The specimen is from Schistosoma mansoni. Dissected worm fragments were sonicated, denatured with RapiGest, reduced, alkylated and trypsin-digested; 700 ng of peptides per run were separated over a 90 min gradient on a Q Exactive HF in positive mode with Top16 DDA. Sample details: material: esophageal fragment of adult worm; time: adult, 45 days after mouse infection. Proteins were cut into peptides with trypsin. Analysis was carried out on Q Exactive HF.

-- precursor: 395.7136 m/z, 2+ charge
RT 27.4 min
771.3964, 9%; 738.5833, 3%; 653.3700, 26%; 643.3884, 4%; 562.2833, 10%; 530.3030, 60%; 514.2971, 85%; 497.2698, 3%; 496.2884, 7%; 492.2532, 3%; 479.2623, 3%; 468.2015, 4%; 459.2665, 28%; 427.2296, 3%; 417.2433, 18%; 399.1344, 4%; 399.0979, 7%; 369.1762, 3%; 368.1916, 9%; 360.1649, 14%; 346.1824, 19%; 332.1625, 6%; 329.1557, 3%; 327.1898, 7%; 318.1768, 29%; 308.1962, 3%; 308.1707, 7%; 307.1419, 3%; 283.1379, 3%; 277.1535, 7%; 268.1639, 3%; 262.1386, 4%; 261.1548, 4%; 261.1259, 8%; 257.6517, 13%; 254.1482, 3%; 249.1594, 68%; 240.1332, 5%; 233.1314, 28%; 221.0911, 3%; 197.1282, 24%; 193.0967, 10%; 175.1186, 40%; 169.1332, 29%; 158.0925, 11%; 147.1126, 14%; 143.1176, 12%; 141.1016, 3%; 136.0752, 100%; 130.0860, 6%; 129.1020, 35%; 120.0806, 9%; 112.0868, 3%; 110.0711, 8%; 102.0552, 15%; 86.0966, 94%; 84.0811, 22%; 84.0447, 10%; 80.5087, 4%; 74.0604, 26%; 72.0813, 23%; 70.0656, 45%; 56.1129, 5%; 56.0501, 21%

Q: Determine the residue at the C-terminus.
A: That is arginine (R).

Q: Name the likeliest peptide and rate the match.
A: M[Oxidation]LALGNR
Estimated probability: 99%

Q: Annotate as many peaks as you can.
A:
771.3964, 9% unknown; 738.5833, 3% unknown; 653.3700, 26% unknown; 643.3884, 4% y6; 562.2833, 10% unknown; 530.3030, 60% y5; 514.2971, 85% unknown; 497.2698, 3% unknown; 496.2884, 7% unknown; 492.2532, 3% unknown; 479.2623, 3% unknown; 468.2015, 4% unknown; 459.2665, 28% y4; 427.2296, 3% unknown; 417.2433, 18% unknown; 399.1344, 4% unknown; 399.0979, 7% unknown; 369.1762, 3% unknown; 368.1916, 9% unknown; 360.1649, 14% unknown; 346.1824, 19% y3; 332.1625, 6% b3; 329.1557, 3% y3-NH3; 327.1898, 7% unknown; 318.1768, 29% unknown; 308.1962, 3% unknown; 308.1707, 7% unknown; 307.1419, 3% unknown; 283.1379, 3% unknown; 277.1535, 7% unknown; 268.1639, 3% b3-CH4SO; 262.1386, 4% unknown; 261.1548, 4% unknown; 261.1259, 8% b2; 257.6517, 13% unknown; 254.1482, 3% unknown; 249.1594, 68% unknown; 240.1332, 5% unknown; 233.1314, 28% a2; 221.0911, 3% unknown; 197.1282, 24% b2-CH4SO; 193.0967, 10% unknown; 175.1186, 40% y1; 169.1332, 29% unknown; 158.0925, 11% y1-NH3; 147.1126, 14% unknown; 143.1176, 12% unknown; 141.1016, 3% unknown; 136.0752, 100% unknown; 130.0860, 6% unknown; 129.1020, 35% unknown; 120.0806, 9% unknown; 112.0868, 3% imm(R-NH3); 110.0711, 8% unknown; 102.0552, 15% unknown; 86.0966, 94% imm(L/I); 84.0811, 22% unknown; 84.0447, 10% unknown; 80.5087, 4% unknown; 74.0604, 26% unknown; 72.0813, 23% unknown; 70.0656, 45% unknown; 56.1129, 5% unknown; 56.0501, 21% unknown

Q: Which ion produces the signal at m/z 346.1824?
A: At m/z 346.1824: y3, corresponding to the last 3 residues (GNR), charge 1+.